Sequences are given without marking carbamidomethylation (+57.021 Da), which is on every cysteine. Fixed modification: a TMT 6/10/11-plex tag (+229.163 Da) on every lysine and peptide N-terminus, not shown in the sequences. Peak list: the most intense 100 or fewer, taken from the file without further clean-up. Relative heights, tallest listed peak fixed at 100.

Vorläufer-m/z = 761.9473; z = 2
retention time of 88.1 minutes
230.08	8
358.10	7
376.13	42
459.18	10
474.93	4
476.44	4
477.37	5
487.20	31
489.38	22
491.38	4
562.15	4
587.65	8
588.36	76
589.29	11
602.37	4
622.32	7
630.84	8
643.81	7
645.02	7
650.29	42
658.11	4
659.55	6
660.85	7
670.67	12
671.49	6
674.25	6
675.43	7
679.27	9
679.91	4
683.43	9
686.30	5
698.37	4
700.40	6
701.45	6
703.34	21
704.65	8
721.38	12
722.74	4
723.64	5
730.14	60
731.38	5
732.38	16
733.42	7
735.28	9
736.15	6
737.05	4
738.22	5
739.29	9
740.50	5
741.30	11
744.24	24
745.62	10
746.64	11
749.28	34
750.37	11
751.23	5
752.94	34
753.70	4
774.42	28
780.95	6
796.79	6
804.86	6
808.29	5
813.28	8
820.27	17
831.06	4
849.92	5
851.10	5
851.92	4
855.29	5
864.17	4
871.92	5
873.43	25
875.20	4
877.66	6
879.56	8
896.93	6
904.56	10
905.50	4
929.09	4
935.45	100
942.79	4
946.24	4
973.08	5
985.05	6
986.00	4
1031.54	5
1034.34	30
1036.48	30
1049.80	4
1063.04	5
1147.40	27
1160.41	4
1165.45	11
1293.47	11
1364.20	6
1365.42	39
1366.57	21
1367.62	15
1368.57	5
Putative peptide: GAEYVADVLK
Match probability: 0.99
Modifications: only the fixed ones | Formula: C64[13C]8H117N13[15N]2O20 | Calculated monoisotopic mass: 1521.8808 Da | Intensity explained: 48% | Backbone bonds with an ion: 8 of 9 | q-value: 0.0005 | From protein: Scinderin (Scin, Q60604) | Organism: Mus musculus | Precursor neutral mass: 1521.880 Da | Residues whose order the peaks leave open: G1-A2
Identified fragments: y1+ (376.13); y2+ (489.38); y3+ (588.36); y4+ (703.34); y5+ (774.42); y6+ (873.43); y7+ (1036.48); y8+ (1165.45); b2+ (358.10); b3+ (487.20); b4+ (650.29); b5+ (749.28); b6+ (820.27); b7+ (935.45); b8+ (1034.34); y4-NH3+ (686.30); a3+ (459.18); a4+ (622.32); precursor-H2O++ (752.94); y3+ 13C (589.29); b5+ 13C (750.37)

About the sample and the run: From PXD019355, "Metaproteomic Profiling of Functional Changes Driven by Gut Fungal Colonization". The origin of the sample is Mus musculus. Sample details: material: jejunal tissue. Proteins were subjected to digestion with trypsin. The spectra come from Orbitrap Fusion Lumos, and fragmentation was by CID. Low-resolution MS/MS; allow 0.5 m/z on fragment masses.